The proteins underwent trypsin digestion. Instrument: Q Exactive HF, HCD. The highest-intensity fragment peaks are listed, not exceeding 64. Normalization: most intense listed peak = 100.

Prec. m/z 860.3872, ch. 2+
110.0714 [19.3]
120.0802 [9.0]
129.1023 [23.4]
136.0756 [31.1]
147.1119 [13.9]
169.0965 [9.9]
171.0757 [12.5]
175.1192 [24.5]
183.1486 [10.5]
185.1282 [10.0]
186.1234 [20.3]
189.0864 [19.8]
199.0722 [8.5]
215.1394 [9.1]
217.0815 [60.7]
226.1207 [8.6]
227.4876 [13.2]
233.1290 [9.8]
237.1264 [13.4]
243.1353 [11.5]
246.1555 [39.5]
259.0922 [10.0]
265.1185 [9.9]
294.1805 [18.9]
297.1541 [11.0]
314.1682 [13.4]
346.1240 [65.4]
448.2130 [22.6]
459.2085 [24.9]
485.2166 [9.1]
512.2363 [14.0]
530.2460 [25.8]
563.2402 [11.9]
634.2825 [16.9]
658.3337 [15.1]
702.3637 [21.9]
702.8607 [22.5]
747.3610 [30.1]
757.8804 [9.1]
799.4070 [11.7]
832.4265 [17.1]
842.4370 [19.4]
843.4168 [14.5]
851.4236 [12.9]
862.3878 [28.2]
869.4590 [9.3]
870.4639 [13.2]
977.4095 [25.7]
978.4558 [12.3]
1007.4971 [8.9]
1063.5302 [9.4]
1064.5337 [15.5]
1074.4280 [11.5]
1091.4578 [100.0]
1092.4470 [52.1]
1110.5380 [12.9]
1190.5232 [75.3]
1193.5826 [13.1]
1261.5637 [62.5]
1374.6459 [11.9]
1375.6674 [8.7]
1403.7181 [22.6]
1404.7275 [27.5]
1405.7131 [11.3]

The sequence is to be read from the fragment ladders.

The precursor appears at m/z 860.3872 with charge 2+; its neutral mass is 1718.760 Da.

From the C-terminus, the y series, with water plus one proton (19.018) as its origin:
y1 175.1192: +156.1014 = R
y2 246.1555: +71.0363 = A
y4 448.2130: +202.0575 = a mass that would fit D + S
y5 563.2402: +115.0272 = D
y6 634.2825: +71.0423 = A
y7 747.3610: +113.0785 = L/I
y8 862.3878: +115.0268 = D
y9 977.4095: +115.0217 = D
y10 1091.4578: +114.0483 = N
y11 1190.5232: +99.0654 = V
y12 1261.5637: +71.0405 = A
y13 1374.6459: +113.0822 = L/I
From the last y ion to the intact peptide (MH+): 345.12 = an open gap

With a proton (1.007) as the starting point, the b ladder from the N-terminus reads:
b2 217.0815: +216.0742 = a mass that would fit D + T, or E + S
b3 346.1240: +129.0425 = E
b4 459.2085: +113.0845 = L/I
b5 530.2460: +71.0375 = A

That gives (216.0742 Da)ELAVNDDLAD(202.0575 Da)AR; these steps do not settle the rest. Mass does not tell L from I, so L stands for either.

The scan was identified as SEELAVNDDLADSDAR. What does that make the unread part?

SE weighs 216.075, for the gap of 216.0742.
SD weighs 202.059, for the gap of 202.0575.
Peptide mass: 1718.760 Da (calculated).

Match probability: 0.99
Explained peaks:
m/z 1091.4578: y10
m/z 1190.5232: y11
m/z 346.1240: b3
m/z 1261.5637: y12
m/z 217.0815: b2
m/z 246.1555: y2
m/z 747.3610: y7
m/z 862.3878: y8
m/z 530.2460: b5
m/z 977.4095: y9
m/z 459.2085: b4
m/z 175.1192: y1
m/z 448.2130: y4
m/z 189.0864: a2
m/z 634.2825: y6
m/z 512.2363: b5-18
m/z 314.1682: internal ELA
m/z 1374.6459: y13
m/z 563.2402: y5
m/z 243.1353: internal EL
m/z 1074.4280: y10-17
m/z 185.1282: internal LA
m/z 259.0922: internal EE
m/z 215.1394: internal EL-28
m/z 199.0722: b2-18